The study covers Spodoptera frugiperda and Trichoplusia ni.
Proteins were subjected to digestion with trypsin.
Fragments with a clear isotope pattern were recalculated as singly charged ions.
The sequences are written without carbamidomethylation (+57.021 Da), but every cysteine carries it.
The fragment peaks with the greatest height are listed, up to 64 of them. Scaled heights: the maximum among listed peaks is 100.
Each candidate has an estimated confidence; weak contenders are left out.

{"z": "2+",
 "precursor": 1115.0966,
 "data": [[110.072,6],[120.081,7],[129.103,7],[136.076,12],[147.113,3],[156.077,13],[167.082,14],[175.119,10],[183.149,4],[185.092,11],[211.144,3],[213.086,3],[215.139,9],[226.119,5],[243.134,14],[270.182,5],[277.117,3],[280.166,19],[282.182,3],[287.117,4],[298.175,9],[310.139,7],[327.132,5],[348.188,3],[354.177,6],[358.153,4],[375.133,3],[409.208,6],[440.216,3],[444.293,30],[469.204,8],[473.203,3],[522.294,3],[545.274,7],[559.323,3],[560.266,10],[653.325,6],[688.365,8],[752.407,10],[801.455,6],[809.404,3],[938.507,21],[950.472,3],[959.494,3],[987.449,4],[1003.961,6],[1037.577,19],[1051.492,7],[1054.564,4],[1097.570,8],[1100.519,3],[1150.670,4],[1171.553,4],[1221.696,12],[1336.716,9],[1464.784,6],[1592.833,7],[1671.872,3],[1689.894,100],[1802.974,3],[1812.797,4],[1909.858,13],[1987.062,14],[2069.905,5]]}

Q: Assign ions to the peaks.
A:
1689.894 y16
444.293 y4
938.507 y8
280.166 internal PSL-H2O
1037.577 y9
1987.062 y19
243.134 b2
167.082 internal PS-H2O
1221.696 y11
185.092 internal PS
175.119 y1
215.139 a2
1336.716 y12
298.175 internal PSL
469.204 internal PGAQD
688.365 y6
1592.833 y15
110.072 imm(H)
354.177 internal PGAQ
409.208 b4-H2O
801.455 y7
1464.784 y13
226.119 internal PGA
270.182 internal GVL
1150.670 y10
183.149 internal LP-CO
1802.974 y17
522.294 b5-H2O
1671.872 y16-H2O
559.323 y5
211.144 internal LP

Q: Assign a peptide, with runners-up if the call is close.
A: LEPSLPGAQDAIVHIEDGVLR
ID confidence: secure, 99%

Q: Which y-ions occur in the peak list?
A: y1, y4, y5, y6, y7, y8, y9, y10, y11, y12, y13, y15, y16, y17 and y19.

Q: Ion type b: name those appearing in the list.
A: b2.

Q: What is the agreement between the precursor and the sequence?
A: The computed m/z is 1115.0973; the error is therefore -0.6 ppm.

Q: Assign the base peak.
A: Identity of m/z 1689.894: y16 - the last 16 residues (PGAQDAIVHIEDGVLR), charge 1+.